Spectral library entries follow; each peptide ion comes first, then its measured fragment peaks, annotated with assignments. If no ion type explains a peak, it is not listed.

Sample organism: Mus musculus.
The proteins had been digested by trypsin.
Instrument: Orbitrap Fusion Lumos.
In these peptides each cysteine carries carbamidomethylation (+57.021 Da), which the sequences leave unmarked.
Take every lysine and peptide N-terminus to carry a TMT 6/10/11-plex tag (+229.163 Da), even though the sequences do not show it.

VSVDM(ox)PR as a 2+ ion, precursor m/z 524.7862
112.087	3	imm(R-NH3)
158.092	5	y1-NH3
175.119	15	y1
230.170	66	cleaved tag
255.145	28	y2-NH3
272.171	15	y2
301.243	16	a1
329.238	17	b1
355.208	66	y3-CH4SO
416.270	20	b2
419.206	10	y3
487.344	16	a3
515.338	9	b3
602.371	22	a4
630.366	100	b4
656.336	16	y6-CH4SO
713.403	15	b5-CH4SO
720.334	3	y6
777.401	4	b5
Confidence in the match: 99%

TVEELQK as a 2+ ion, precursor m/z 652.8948
230.169	100	cleaved tag
303.222	10	a1
331.217	29	b1
376.275	38	y1
402.289	5	a2
430.285	16	b2
487.306	8	y2-NH3
504.334	19	y2
531.333	6	a3
559.328	24	b3
617.418	22	y3
660.374	5	a4
688.371	40	b4
746.459	20	y4
801.454	22	b5
875.501	19	y5
929.513	14	b6
974.571	22	y6
Confidence in the match: 99%

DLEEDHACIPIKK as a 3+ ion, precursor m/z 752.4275
110.071	21	imm(H)
230.170	48	cleaved tag
345.197	17	b1
376.275	24	y1
430.284	6	a2
458.280	6	b2
520.247	15	b7++
587.322	16	b3
608.895	9	y6++
644.414	6	y7++
716.365	11	b4
733.533	14	y2
770.455	5	y9++
831.393	81	b5
846.618	6	y3
940.456	21	a6
943.669	100	y4
956.039	7	y12++
968.451	48	b6
1039.488	9	b7
1056.753	9	y5
1171.523	13	a8
1199.517	24	b8
1216.783	7	y6
1287.818	4	y7
1312.599	8	b9
1424.881	11	y8
Confidence in the match: 99%